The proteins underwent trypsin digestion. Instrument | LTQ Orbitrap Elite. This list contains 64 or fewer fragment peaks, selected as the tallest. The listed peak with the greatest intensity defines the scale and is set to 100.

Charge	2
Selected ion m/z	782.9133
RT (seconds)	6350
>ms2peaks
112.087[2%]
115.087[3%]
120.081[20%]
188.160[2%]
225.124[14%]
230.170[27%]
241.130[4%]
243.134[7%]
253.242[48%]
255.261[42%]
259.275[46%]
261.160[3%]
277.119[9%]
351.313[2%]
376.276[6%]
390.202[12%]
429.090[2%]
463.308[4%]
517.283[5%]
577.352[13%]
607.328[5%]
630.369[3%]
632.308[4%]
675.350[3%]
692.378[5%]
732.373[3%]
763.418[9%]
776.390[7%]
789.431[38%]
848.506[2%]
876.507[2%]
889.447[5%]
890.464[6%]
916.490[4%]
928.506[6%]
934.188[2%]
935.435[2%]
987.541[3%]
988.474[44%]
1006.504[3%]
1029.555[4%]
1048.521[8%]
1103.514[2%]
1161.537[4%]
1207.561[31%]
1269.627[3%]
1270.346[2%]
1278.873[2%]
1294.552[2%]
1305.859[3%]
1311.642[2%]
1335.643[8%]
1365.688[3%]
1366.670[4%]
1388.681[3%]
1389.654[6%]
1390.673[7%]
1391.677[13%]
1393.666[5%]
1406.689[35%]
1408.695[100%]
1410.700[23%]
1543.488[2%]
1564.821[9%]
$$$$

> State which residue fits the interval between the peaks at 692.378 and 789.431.
Between the peaks lies a gap of 97.053, matching proline (P), for which the residue mass is 97.053.

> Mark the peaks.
[(376.276, "y1 +K[+229.1629]"), (463.308, "y2 +S"), (577.352, "y3 +N"), (692.378, "y4 +D"), (789.431, "y5 +P"), (243.134, "b2 +[+42.0106]-SL"), (390.202, "b3 +F"), (776.390, "b6 +ETR"), (988.474, "b8 +PD"), (675.350, "y4-NH3"), (928.506, "y6-NH3"), (1029.555, "y7-NH3"), (225.124, "b2-H2O"), (1564.821, "precursor"), (112.087, "imm. R-NH3"), (120.081, "imm. F"), (230.170, "tag ion")]

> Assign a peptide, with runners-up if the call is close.
[+42.0106]-SLFETRPDNSK[+229.1629]
Conf.: firm, 99%

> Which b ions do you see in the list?
b2, b3, b6 and b8.

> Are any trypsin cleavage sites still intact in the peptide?
Missed sites: 0.

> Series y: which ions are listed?
y1, y2, y3, y4 and y5.